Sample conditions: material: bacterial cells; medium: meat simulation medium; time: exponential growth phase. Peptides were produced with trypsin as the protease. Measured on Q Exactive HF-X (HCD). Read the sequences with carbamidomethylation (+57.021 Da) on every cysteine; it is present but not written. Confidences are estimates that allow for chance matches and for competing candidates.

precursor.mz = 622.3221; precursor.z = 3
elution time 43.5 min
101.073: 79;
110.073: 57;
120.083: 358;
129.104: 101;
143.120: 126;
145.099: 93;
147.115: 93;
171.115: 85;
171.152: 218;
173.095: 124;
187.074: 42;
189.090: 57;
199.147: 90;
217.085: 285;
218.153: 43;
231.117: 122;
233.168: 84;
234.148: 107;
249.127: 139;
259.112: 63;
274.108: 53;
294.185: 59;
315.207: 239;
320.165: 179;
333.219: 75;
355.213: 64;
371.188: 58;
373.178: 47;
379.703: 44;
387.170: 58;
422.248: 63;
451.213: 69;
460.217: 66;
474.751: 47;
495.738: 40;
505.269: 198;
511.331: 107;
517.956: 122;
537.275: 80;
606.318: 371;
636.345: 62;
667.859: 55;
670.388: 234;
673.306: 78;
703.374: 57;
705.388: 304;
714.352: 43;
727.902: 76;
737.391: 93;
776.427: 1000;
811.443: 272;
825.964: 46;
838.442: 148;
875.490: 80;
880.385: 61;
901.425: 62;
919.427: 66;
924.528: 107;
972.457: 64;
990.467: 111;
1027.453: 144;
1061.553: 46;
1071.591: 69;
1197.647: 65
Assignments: 147.115: y_1 +K; 234.148: y_2 +S; 333.219: y_3 +V; 505.269: y_5 +GD; 606.318: y_6 +T; 705.388: y_7 +V; 776.427: y_8 +A; 875.490: y_9 +V; 1061.553: y_11 +DA; 919.427: b_8; 460.217: b_8(2+); 990.467: b_9 +A; 495.738: b_9(2+); 129.104: y_1-H2O; 315.207: y_3-H2O; 259.112: b_2-H2O; 673.306: b_6-H2O; 901.425: b_8-H2O; 451.213: b_8-H2O(2+); 972.457: b_9-H2O; 249.127: a_2; 143.120: internal-GI-CO; 171.115: internal-GI; 187.074: internal-DA; 274.108: internal-TGD; 373.178: internal-VTGD; 120.083: F immonium
Assignment: EFKDNGIDAVAVTGDVSK
Reliability: very strong, 99%
Elemental formula: C80H129N21O30 | Precursor mass error: +12.3 ppm
Probably co-isolated: EFQTTVDGAFK (2+, m/z 621.81): 294.185: y_2; 422.248: y_4; 537.275: y_5; 636.345: y_6; 737.391: y_7; 838.442: y_8